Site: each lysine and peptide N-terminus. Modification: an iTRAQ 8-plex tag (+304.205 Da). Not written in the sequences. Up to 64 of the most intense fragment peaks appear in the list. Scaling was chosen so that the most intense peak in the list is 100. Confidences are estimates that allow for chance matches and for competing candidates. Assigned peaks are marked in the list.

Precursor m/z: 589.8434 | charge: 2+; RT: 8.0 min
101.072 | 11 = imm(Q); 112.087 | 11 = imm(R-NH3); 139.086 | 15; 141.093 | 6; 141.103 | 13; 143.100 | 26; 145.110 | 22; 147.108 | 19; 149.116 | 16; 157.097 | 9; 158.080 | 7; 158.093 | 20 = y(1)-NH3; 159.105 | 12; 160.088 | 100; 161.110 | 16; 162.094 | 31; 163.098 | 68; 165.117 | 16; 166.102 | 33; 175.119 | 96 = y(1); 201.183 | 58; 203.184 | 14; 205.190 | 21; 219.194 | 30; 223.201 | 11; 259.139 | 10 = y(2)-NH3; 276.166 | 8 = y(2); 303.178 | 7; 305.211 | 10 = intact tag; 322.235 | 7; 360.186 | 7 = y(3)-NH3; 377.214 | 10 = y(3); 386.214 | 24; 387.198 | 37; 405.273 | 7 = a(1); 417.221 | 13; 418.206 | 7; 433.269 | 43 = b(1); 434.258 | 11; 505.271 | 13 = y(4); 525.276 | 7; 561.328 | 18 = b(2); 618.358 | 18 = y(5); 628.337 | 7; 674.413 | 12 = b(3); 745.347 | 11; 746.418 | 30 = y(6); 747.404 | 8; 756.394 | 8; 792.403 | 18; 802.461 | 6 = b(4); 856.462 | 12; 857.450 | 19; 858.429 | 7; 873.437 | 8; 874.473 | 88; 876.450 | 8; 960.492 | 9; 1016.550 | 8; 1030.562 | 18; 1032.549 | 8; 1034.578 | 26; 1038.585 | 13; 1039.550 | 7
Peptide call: QQLQTTR - almost certain
Elemental formula: C42[13C]7H87N16[15N]O16
Theoretical neutral mass: 1177.6722 Da
Intensity explained: 26%
Observed mass: 1177.672 Da
Order not shown by the fragments: none

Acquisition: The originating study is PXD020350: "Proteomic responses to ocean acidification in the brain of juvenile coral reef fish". The sample was prepared from Acanthochromis polyacanthus. Protease for the digest: trypsin. Measurements were performed with Q Exactive HF as the instrument.